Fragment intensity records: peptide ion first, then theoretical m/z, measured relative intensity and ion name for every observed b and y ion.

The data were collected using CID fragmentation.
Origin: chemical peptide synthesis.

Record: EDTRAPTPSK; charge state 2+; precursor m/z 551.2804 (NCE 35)
234.145 4 y2
245.077 1 b2
265.153 1 y5^2+
287.135 1 b5^2+
331.198 18 y3
346.124 1 b3
429.246 100 y8^2+
432.245 6 y4
478.228 15 b9^2+
486.759 24 y9^2+
529.298 15 y5
573.263 2 b5
600.335 7 y6
771.363 24 b7
857.484 3 y8
955.448 7 b9

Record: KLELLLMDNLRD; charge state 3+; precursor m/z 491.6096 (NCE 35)
186.118 1 b3^2+
202.119 1 y3^2+
242.186 1 b2
259.140 2 y4^2+
290.146 12 y2
299.202 3 b5^2+
316.654 12 y5^2+
355.744 27 b6^2+
371.229 3 b3
382.174 67 y6^2+
403.230 13 y3
421.264 34 b7^2+
438.716 28 y7^2+
478.778 15 b8^2+
484.313 6 b4
495.258 1 y8^2+
517.273 20 y4
535.799 10 b9^2+
551.800 1 y9^2+
592.341 6 b10^2+
597.397 72 b5
616.321 5 y10^2+
632.300 73 y5
670.392 24 b11^2+
672.863 1 y11^2+
710.481 100 b6
763.340 37 y6
841.522 9 b7
876.424 3 y7
956.549 2 b8
989.508 1 y8
1070.591 1 b9

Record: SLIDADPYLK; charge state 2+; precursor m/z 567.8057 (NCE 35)
201.123 33 b2
260.197 1 y2
314.207 19 b3
318.174 1 y5^2+
411.206 2 y7^2+
423.260 1 y3
429.234 11 b4
467.748 83 y8^2+
500.271 12 b5
520.313 22 y4
524.290 2 y9^2+
615.298 11 b6
635.340 26 y5
706.377 29 y6
712.351 1 b7
821.404 100 y7
875.415 2 b8
934.488 96 y8
988.499 10 b9
1047.572 1 y9

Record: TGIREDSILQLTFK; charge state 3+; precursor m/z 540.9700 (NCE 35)
159.076 1 b2
272.160 1 b3
279.156 1 b5^2+
294.181 14 y2
318.689 4 y5^2+
336.669 4 b6^2+
375.231 57 y6^2+
380.185 7 b7^2+
395.229 23 y3
431.773 12 y7^2+
436.727 42 b8^2+
475.289 15 y8^2+
493.269 56 b9^2+
508.313 32 y4
532.803 1 y9^2+
557.299 33 b10^2+
557.304 33 b5
597.324 1 y10^2+
613.841 29 b11^2+
636.372 94 y5
664.364 27 b12^2+
672.331 5 b6
675.375 5 y11^2+
731.917 11 y12^2+
737.899 3 b13^2+
749.456 100 y6
759.363 34 b7
760.428 17 y13^2+
862.540 4 y7
872.447 57 b8
949.572 3 y8
985.531 7 b9
1064.599 1 y9
1113.590 1 b10
1226.674 1 b11

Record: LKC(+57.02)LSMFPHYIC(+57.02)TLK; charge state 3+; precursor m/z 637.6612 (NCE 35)
242.186 4 b2
258.154 2 b4^2+
260.197 3 y2
261.141 3 y4^2+
317.683 1 y5^2+
361.245 3 y3
367.190 1 b6^2+
399.215 1 y6^2+
402.217 5 b3
467.744 3 y7^2+
489.251 2 b8^2+
515.301 4 b4
516.271 10 y8^2+
521.275 3 y4
557.780 9 b9^2+
589.805 2 y9^2+
602.333 5 b5
655.325 3 y10^2+
695.854 1 b11^2+
698.841 7 y11^2+
733.374 4 b6
755.383 13 y12^2+
775.869 2 b12^2+
797.423 6 y6
826.393 6 b13^2+
835.399 100 y13^2+
880.442 14 b7
882.935 5 b14^2+
899.446 4 y14^2+
934.482 7 y7
977.495 1 b8
1031.534 11 y8
1114.554 1 b9
1178.603 2 y9
1309.643 1 y10
1390.701 1 b11
1396.675 1 y11

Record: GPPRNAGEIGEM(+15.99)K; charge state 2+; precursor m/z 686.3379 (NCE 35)
252.134 1 b3
294.148 29 y2
297.161 1 b6^2+
361.673 1 y6^2+
408.235 5 b4
423.191 2 y3
446.735 2 b9^2+
475.246 1 b10^2+
480.212 35 y4
522.278 8 b5
539.767 9 b11^2+
593.296 52 y5
593.315 52 b6
609.301 15 y11^2+
613.285 14 b12^2+
650.337 6 b7
657.827 8 y12^2+
722.339 3 y6
779.360 87 y7
779.379 87 b8
850.398 4 y8
892.464 66 b9
949.485 13 b10
964.440 7 y9
1078.528 100 b11
1120.542 4 y10
1217.594 6 y11
1225.563 10 b12

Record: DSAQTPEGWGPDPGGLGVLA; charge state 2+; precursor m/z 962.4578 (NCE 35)
274.103 1 b3
302.207 1 y3
359.229 3 y4
402.162 5 b4
472.313 3 y5
503.210 25 b5
529.334 5 y6
586.356 4 y7
600.262 5 b6
683.409 27 y8
729.305 15 b7
786.326 7 b8
798.436 7 y9
895.488 31 y10
952.510 100 y11
972.406 30 b9
1029.427 15 b10
1126.480 3 b11
1138.589 11 y12
1195.611 21 y13
1241.507 21 b12
1324.653 3 y14
1338.560 3 b13
1395.581 3 b14
1421.706 47 y15
1452.603 3 b15
1522.754 13 y16
1565.687 10 b16
1622.708 2 b17
1650.812 1 y17
1721.777 8 b18
1721.849 8 y18

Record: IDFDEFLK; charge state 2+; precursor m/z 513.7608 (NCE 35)
147.113 1 y1
229.118 27 b2
260.197 1 y2
326.171 1 y5^2+
376.187 3 b3
399.705 3 y6^2+
407.265 3 y3
457.219 1 y7^2+
491.214 3 b4
536.308 5 y4
620.256 1 b5
651.335 12 y5
767.325 2 b6
798.403 100 y6
880.409 4 b7
913.430 27 y7

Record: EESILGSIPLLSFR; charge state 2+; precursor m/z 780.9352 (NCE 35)
259.092 2 b2
322.187 4 y2
346.124 2 b3
409.219 24 y3
423.266 7 y7^2+
459.209 4 b4
495.293 1 y9^2+
522.303 12 y4
572.293 14 b5
608.377 3 y11^2+
629.314 5 b6
635.388 4 y5
716.346 53 b7
716.414 53 y13^2+
732.440 100 y6
829.430 17 b8
845.524 16 y7
926.483 2 b9
932.556 13 y8
989.578 56 y9
1039.567 3 b10
1102.662 26 y10
1152.651 3 b11
1215.746 3 y11
1239.683 2 b12
1302.778 2 y12
1386.751 1 b13
1431.821 4 y13

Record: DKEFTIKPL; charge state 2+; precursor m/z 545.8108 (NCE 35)
229.155 89 y2
244.129 16 b2
286.194 2 y5^2+
311.148 1 b5^2+
357.250 34 y3
373.172 30 b3
424.250 2 y7^2+
431.737 2 b7^2+
470.334 14 y4
480.263 19 b8^2+
488.297 63 y8^2+
520.240 18 b4
571.381 25 y5
621.288 8 b5
718.450 58 y6
734.372 58 b6
847.492 62 y7
862.467 100 b7
959.520 1 b8
975.587 1 y8

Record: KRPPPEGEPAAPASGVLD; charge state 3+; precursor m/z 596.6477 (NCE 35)
240.158 1 b4^2+
247.129 6 y2
285.203 1 b2
288.684 1 b5^2+
346.197 1 y3
353.206 1 b6^2+
382.256 1 b3
403.219 1 y4
446.238 2 b8^2+
490.251 1 y5
494.764 1 b9^2+
530.283 3 b10^2+
561.288 1 y6
565.801 5 b11^2+
576.362 1 b5
614.328 1 b12^2+
649.846 2 b13^2+
658.341 2 y7
693.362 1 b14^2+
705.404 1 b6
721.873 10 b15^2+
729.378 1 y8
762.426 1 b7
771.407 100 b16^2+
800.415 1 y9
827.949 15 b17^2+
830.420 1 y17^2+
891.468 1 b8
897.468 1 y10
988.521 1 b9
1026.510 1 y11
1059.558 1 b10
1083.532 1 y12
1130.595 1 b11